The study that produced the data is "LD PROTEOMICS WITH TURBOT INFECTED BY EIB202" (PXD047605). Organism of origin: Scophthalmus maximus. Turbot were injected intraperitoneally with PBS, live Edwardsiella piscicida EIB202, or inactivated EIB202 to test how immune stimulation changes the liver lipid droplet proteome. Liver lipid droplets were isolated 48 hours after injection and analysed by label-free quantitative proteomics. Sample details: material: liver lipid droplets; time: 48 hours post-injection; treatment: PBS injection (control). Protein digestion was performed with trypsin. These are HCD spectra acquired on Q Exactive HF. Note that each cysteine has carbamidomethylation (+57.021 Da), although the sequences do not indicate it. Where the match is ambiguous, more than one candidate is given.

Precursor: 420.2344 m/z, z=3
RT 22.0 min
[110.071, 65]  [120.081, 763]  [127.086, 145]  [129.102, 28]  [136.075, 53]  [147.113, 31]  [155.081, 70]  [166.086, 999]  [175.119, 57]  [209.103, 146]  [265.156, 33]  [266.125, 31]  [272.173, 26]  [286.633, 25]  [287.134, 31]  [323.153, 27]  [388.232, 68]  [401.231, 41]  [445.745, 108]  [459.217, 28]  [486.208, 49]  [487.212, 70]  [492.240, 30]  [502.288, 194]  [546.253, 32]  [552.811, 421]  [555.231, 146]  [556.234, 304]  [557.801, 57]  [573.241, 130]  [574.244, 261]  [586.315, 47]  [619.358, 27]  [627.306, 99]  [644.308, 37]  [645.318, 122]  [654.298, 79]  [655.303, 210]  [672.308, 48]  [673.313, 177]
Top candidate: GPTLDRPTVFR, probability 0.99
Mods: none
Error: -1.3 ppm
Matched intensity: 35%
Bond coverage: 6 of 10
Protein match: Protein kinase, AMP-activated, beta 1 non-catalytic subunit, a (prkab1a, A0A8D3AZE9)
Observed mass: 1257.681 Da
Order not fixed by the main ion series: G1-P2, P7-F10
Assigned peaks:
- 120.081: imm F
- 127.086: a2
- 155.081: b2
- 175.119: y1
- 388.232: y6²⁺
- 445.745: y7²⁺
- 502.288: y8²⁺
- 552.811: y9²⁺
- 619.358: y5